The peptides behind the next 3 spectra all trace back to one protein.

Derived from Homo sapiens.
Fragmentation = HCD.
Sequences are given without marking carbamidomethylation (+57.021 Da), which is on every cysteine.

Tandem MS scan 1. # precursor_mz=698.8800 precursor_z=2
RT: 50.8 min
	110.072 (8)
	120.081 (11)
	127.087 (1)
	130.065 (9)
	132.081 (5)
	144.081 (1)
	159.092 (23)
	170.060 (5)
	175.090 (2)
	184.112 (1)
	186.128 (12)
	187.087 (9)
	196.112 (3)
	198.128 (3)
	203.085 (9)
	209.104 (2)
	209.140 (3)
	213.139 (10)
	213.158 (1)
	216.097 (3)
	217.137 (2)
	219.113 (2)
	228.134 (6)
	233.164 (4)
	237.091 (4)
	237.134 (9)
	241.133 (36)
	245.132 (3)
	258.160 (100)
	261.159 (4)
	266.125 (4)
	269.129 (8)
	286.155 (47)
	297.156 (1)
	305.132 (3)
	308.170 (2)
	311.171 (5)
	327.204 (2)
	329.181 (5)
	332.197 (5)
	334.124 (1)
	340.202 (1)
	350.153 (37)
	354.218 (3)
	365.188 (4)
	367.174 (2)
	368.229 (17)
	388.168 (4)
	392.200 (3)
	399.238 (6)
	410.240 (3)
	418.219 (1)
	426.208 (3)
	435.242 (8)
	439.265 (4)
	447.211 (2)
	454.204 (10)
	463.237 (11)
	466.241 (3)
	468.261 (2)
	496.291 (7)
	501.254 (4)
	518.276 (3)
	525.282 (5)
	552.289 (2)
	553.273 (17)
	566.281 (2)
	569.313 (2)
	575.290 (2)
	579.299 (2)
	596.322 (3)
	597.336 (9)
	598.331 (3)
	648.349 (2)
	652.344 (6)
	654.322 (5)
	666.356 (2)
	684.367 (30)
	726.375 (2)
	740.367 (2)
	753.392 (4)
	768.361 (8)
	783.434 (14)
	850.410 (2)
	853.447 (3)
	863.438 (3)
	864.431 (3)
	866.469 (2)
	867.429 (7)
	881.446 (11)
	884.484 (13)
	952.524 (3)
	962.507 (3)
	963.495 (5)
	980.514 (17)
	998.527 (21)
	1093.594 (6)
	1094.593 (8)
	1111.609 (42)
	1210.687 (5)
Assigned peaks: 368.23 y3 +HVL, 439.27 y4 +A, 496.29 y5 +G, 597.34 y6 +T, 684.37 y7 +S, 783.43 y8 +V, 884.48 y9 +T, 998.53 y10 +N, 1111.61 y11 +L, 1210.69 y12 +V, 286.16 b2 +WV, 399.24 b3 +L, 213.16 y2-H2O, 666.36 y7-H2O, 866.47 y9-H2O, 980.51 y10-H2O, 1093.59 y11-H2O, 1094.59 y11-NH3, 596.32 b5-H2O, 575.29 b11-NH3²⁺, 258.16 a2, 209.10 internal AH, 209.14 internal HV-CO, 216.10 internal NT, 228.13 internal LN, 237.13 internal HV, 266.13 internal GAH, 308.17 internal AHV, 311.17 internal LNT-H2O, 327.20 internal VLN, 329.18 internal LNT, 367.17 internal TGAH, 110.07 imm. H, 159.09 imm. W
Sequence: WVLNTVSTGAHVL (secure, 99%)

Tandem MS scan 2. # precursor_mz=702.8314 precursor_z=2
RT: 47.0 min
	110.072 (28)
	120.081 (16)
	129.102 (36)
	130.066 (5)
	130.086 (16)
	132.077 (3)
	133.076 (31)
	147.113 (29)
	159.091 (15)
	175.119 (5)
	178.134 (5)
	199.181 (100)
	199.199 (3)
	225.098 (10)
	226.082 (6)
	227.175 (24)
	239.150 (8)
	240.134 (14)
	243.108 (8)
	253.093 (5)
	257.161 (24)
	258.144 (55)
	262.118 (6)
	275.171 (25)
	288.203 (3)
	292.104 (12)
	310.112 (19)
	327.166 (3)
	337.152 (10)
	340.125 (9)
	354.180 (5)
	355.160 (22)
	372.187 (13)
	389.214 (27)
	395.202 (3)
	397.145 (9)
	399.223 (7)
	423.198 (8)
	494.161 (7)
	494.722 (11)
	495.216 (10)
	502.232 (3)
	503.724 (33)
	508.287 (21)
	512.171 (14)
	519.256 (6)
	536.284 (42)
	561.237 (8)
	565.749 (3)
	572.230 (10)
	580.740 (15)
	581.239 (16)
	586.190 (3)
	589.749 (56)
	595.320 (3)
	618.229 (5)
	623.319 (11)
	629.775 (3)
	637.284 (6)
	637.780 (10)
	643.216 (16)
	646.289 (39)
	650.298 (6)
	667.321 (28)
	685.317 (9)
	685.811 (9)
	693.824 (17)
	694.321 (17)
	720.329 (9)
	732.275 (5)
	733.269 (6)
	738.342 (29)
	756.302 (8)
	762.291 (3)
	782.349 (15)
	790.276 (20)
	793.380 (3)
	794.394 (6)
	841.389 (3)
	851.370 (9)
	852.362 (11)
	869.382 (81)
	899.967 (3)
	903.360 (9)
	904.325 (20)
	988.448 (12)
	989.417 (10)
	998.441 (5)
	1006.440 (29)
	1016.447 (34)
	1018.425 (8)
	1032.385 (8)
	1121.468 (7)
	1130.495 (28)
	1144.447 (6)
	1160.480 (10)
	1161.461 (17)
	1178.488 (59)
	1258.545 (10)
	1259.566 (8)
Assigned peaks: 147.11 y1 +K, 275.17 y2 +Q, 389.21 y3 +N, 667.32 y5 +MF, 782.35 y6 +D, 1006.44 y8 +HS, 503.72 y8²⁺, 1121.47 y9 +D, 561.24 y9²⁺, 1178.49 y10 +G, 589.75 y10²⁺, 646.29 y11²⁺ +I, 227.18 b2 +LI, 399.22 b4 +GD, 536.28 b5 +H, 623.32 b6 +S, 738.34 b7 +D, 869.38 b8 +M, 1016.45 b9 +F, 1130.50 b10 +N, 565.75 b10²⁺, 1258.55 b11 +Q, 629.78 b11²⁺, 129.10 y1-H2O, 130.09 y1-NH3, 257.16 y2-H2O, 258.14 y2-NH3, 372.19 y3-NH3, 519.26 y4-NH3, 650.30 y5-NH3, 852.36 y7-NH3, 989.42 y8-NH3, 494.72 y8-H2O²⁺, 495.22 y8-NH3²⁺, 1160.48 y10-H2O, 1161.46 y10-NH3, 580.74 y10-H2O²⁺, 581.24 y10-NH3²⁺, 637.28 y11-H2O²⁺, 637.78 y11-NH3²⁺, 720.33 b7-H2O, 851.37 b8-H2O, 998.44 b9-H2O, 199.18 a2, 508.29 a5, 595.32 a6, 841.39 a8, 693.82 parent-H2O²⁺, 694.32 parent-NH3²⁺, 225.10 internal HS, 243.11 internal NQ, 253.09 internal DH, 262.12 internal FN, 310.11 internal GDH, 340.13 internal DHS, 397.15 internal GDHS, 423.20 internal IGDH, 110.07 imm. H, 120.08 imm. F
Sequence: LIGDHSDMFNQK (secure, 99%)

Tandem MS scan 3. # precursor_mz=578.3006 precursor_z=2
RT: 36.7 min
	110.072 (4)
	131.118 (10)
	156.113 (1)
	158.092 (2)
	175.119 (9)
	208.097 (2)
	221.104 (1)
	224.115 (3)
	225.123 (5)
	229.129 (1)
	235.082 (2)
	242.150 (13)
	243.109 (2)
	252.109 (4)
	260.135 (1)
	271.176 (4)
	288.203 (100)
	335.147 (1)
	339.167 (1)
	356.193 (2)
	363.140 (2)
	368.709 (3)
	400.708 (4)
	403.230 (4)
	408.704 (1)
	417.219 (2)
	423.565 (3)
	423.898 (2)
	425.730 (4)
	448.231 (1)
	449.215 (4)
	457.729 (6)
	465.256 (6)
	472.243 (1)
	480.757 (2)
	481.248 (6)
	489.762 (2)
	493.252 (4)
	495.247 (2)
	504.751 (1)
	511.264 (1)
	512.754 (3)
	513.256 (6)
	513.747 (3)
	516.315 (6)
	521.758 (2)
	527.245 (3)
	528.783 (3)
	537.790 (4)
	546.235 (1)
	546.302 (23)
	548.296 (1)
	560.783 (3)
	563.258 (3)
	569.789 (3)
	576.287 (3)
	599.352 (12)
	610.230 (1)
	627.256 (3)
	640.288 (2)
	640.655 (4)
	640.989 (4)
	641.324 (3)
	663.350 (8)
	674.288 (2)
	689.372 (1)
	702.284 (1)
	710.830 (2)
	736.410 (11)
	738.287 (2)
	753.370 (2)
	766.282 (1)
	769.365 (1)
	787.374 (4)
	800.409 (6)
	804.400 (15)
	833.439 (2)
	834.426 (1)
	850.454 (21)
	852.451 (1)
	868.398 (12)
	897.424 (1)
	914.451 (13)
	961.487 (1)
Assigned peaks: 175.12 y1 +R, 288.20 y2 +L, 403.23 y3 +D, 516.32 y4 +L, 663.35 y5 +M[Oxidation], 800.41 y6 +H, 400.71 y6²⁺, 914.45 y7 +N, 457.73 y7²⁺, 521.76 y8²⁺ +Q, 242.15 b2 +LQ, 356.19 b3 +N, 493.25 b4 +H, 640.29 b5 +M[Oxidation], 753.37 b6 +L, 868.40 b7 +D, 158.09 y1-NH3, 271.18 y2-NH3, 599.35 y5-CH4SO, 736.41 y6-CH4SO, 368.71 y6-CH4SO²⁺, 850.45 y7-CH4SO, 897.42 y7-NH3, 425.73 y7-CH4SO²⁺, 449.22 y7-NH3²⁺, 489.76 y8-CH4SO²⁺, 512.75 y8-H2O²⁺, 225.12 b2-NH3, 339.17 b3-NH3, 576.29 b5-CH4SO, 689.37 b6-CH4SO, 804.40 b7-CH4SO, 465.26 a4, 546.30 parent-CH4SO²⁺, 569.79 parent-NH3²⁺, 224.12 internal NH-CO, 243.11 internal QN, 252.11 internal NH, 110.07 imm. H
Sequence: LQNHM[Oxidation]LDLR (secure, 99%)

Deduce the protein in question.
Glucokinase regulatory protein (GCKR, Q14397).

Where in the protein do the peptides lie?
LIGDHSDMFNQK (364-375), WVLNTVSTGAHVL (484-496), LQNHMLDLR (501-509).

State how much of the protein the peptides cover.
Sequence coverage is 5% (34 of 625 residues).